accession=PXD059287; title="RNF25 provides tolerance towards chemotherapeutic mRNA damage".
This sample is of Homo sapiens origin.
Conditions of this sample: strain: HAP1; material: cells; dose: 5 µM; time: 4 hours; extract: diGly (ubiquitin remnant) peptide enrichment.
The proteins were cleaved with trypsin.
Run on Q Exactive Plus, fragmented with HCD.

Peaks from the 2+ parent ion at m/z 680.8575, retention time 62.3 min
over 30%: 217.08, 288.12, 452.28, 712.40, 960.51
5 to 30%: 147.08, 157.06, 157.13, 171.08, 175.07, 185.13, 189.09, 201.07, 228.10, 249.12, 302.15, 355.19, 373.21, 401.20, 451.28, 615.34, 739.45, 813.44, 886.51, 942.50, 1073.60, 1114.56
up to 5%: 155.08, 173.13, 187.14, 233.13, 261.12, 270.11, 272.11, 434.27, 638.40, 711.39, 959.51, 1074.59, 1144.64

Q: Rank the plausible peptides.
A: TDAIFTPYPGFK[Label:2H(4)] [confident, 99%]

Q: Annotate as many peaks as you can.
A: internal PG = 155.08; internal AI-CO = 157.13; internal AI = 185.13; a2 = 189.09; b2 = 217.08; internal PY-CO = 233.13; internal FT = 249.12; internal PY = 261.12; b3-H2O = 270.11; b3 = 288.12; internal PGF = 302.15; a4 = 373.21; b4 = 401.20; y4 = 452.28; y5 = 615.34; y6 = 712.40; y7 = 813.44; y8-H2O = 942.50; y8 = 960.51; y9 = 1073.60; y10 = 1144.64

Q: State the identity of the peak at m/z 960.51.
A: That peak, m/z 960.51, is y8: the last 8 residues (FTPYPGFK), charge 1+.

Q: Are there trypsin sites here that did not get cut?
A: Missed sites: 0.

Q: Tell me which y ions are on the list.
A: y4, y5, y6, y7, y8, y9 and y10.

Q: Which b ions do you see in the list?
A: b2, b3 and b4.